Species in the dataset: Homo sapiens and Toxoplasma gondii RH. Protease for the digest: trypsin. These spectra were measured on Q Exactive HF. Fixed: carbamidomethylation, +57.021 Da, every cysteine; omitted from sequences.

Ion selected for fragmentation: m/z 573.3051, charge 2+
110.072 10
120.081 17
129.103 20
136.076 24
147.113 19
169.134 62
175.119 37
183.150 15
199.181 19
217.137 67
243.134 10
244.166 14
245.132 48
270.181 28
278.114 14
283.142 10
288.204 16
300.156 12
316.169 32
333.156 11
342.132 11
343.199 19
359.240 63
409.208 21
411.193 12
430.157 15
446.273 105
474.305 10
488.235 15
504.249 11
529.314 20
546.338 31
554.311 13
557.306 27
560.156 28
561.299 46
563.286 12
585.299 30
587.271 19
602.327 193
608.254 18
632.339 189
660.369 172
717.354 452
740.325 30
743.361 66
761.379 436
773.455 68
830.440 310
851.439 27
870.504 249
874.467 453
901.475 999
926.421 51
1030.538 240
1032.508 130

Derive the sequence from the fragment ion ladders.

Converting the precursor at m/z 573.3051 (2+) to neutral mass gives 1144.596 Da.

y ions: C-terminus first, starting mass water plus a proton (19.018):
y1 175.119: +156.101 = R
y2 288.204: +113.085 = L/I
y3 359.240: +71.036 = A
y5 602.327: +243.087 = a gap consistent with D + Q, or E + N, or G + W
y6 717.354: +115.027 = D
y7 830.440: +113.086 = L/I
y8 901.475: +71.035 = A
y9 1032.508: +131.033 = M
MH+ exceeds the last y ion by 113.09, corresponding to L/I

b series, N-terminal residue first, counted from a proton (1.007):
b2 245.132: +244.125 = a gap consistent with F + P, or L/I + M
b3 316.169: +71.037 = A

That gives LMALD[gap 243.087]ALR; these steps do not settle the rest. L is written for L/I.

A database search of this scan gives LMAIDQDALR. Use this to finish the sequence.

- QD: calculated 243.086, observed 243.087
Calculated mass 1144.591 Da; observed 1144.596 Da.

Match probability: 99%
Identified fragments: 175.119 = y1, 217.137 = a2, 245.132 = b2, 288.204 = y2, 300.156 = int(AID), 316.169 = b3, 359.240 = y3, 430.157 = int(DQDA), 585.299 = y5-NH3, 602.327 = y5, 717.354 = y6, 830.440 = y7, 901.475 = y8, 1032.508 = y9
Probable second peptide in the scan: LGVLEADSAIR (2+, m/z 572.32): 270.181 = b3, 446.273 = y4, 561.299 = y5, 632.339 = y6, 761.379 = y7, 874.467 = y8